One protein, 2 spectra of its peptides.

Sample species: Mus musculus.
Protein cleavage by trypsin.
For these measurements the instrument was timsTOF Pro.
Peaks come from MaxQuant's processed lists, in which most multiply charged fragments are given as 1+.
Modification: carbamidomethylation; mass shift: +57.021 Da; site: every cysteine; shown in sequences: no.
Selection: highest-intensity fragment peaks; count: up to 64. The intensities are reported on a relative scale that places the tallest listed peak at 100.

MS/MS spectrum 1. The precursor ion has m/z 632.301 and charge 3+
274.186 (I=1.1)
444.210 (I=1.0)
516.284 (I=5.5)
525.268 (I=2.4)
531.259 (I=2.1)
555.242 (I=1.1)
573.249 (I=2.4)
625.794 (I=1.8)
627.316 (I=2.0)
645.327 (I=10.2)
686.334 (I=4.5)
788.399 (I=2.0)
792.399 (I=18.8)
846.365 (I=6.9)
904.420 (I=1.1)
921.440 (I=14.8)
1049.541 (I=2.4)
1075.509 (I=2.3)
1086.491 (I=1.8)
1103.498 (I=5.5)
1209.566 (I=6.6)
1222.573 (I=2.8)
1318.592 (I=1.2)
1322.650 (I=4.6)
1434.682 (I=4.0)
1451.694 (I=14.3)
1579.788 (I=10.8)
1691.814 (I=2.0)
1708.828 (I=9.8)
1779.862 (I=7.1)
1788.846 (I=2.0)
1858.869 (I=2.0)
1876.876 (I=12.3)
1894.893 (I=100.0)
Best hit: DAEKELCKEFENQVR
Confidence: 99%
Not ruled out: none found
Assignments: {"274.19": "y2", "516.28": "y4", "645.33": "y5", "792.40": "y6", "921.44": "y7", "1049.54": "y8", "525.27": "y8 2+", "1209.57": "y9", "1322.65": "y10", "1451.69": "y11", "1579.79": "y12", "1708.83": "y13", "1779.86": "y14", "444.21": "b4", "573.25": "b5", "686.33": "b6", "846.37": "b7", "1103.50": "b9", "625.79": "b10 2+", "627.32": "y5-H2O", "904.42": "y7-NH3", "1434.68": "y11-NH3", "1691.81": "y13-NH3", "555.24": "b5-H2O", "1075.51": "a9", "1894.89": "parent", "531.26": "int(KELC)"}

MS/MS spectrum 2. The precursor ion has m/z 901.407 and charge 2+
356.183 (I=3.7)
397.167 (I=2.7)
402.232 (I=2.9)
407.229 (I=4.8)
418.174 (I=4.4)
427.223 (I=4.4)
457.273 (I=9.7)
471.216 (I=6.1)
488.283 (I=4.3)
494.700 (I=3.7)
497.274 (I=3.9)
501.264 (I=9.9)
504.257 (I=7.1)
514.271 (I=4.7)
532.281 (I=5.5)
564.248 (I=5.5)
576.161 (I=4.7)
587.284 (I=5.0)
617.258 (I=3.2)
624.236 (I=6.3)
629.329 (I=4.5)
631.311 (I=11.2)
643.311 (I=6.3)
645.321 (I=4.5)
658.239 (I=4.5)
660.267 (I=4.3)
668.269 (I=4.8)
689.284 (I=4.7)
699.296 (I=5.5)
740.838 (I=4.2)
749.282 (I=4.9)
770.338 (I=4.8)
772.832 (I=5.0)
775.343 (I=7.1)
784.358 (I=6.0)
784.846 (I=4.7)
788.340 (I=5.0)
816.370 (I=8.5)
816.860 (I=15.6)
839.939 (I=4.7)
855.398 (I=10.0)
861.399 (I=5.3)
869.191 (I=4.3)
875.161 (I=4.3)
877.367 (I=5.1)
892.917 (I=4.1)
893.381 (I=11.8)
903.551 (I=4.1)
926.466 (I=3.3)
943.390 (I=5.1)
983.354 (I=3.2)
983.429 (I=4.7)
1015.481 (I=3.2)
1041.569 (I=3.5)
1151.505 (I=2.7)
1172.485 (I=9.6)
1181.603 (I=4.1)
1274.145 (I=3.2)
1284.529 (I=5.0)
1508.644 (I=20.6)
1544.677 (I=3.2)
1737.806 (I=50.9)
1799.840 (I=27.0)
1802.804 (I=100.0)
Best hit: GISKDECSEFQNLM(+15.99)K
Confidence: 99%
Not ruled out: none found
Assignments: {"407.23": "y3", "1172.49": "y9", "1544.68": "y12", "772.83": "y12 2+", "816.37": "y13 2+", "501.26": "b5", "877.37": "b8", "1508.64": "b13", "457.27": "y4-CH4SO", "504.26": "y4-NH3", "1284.53": "y10-NH3", "740.84": "y12-CH4SO 2+", "494.70": "b9-H2O 2+", "689.28": "b12-H2O 2+"}

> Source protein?
Serine peptidase inhibitor, Kazal type 5 (Spink5, Q148R4).

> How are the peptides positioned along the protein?
DAEKELCKEFENQVR (221-235), GISKDECSEFQNLMK (860-874).

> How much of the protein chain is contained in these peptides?
They account for 30 of the protein's 1017 residues (3%).